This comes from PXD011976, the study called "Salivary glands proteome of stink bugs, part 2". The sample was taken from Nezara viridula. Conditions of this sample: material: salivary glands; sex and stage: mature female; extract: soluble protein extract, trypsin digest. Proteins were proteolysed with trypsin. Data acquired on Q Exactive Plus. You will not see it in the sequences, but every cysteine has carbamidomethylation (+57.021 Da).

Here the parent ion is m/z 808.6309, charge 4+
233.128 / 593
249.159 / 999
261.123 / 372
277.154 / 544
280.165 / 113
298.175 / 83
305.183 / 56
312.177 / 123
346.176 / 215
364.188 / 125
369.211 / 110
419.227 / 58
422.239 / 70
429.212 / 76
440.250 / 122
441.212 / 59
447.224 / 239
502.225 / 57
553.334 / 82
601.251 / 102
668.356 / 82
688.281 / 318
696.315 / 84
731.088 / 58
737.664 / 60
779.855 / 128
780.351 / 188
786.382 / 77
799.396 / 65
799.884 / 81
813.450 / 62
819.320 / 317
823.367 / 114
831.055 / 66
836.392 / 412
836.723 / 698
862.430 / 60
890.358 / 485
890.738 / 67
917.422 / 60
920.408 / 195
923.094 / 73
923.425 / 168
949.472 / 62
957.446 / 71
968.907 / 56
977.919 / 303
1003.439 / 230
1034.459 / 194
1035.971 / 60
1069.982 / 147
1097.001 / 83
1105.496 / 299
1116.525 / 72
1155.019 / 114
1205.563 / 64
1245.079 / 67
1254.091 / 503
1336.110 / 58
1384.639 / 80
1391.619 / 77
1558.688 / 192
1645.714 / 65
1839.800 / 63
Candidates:
* LYSTPYPTVAAIN(+0.98)GHSPAGGCLLAMSCEHR (99%)
PTMs: deamidation on N13
Precursor error: -0.1 ppm
Backbone bonds with an ion: 22 of 29
Annotated peaks: 233.128 -> PY-CO internal; 249.159 -> a2; 261.123 -> PY internal; 277.154 -> b2; 280.165 -> PTV-H2O internal; 298.175 -> PTV internal; 312.177 -> y2; 346.176 -> b3-H2O; 364.188 -> b3; 369.211 -> PTVA internal; 440.250 -> PTVAA internal; 441.212 -> y3; 447.224 -> b4-H2O; 502.225 -> y8++; 553.334 -> PTVAAI internal; 601.251 -> y4; 688.281 -> y5; 779.855 -> y14++; 780.351 -> y14++ isotope; 819.320 -> y6; 823.367 -> y15++; 836.392 -> y24+++; 836.723 -> y24+++ isotope; 890.358 -> y7; 890.738 -> y25+++; 920.408 -> y17++; 923.094 -> y26+++; 923.425 -> y26+++ isotope; 968.907 -> y18-H2O++; 977.919 -> y18++; 1003.439 -> y8; 1034.459 -> y19++; 1069.982 -> y20++; 1105.496 -> y21++; 1116.525 -> y9; 1155.019 -> y22++; 1205.563 -> y23++; 1245.079 -> y24-H2O++; 1254.091 -> y24++; 1558.688 -> y14; 1645.714 -> y15; 1839.800 -> y17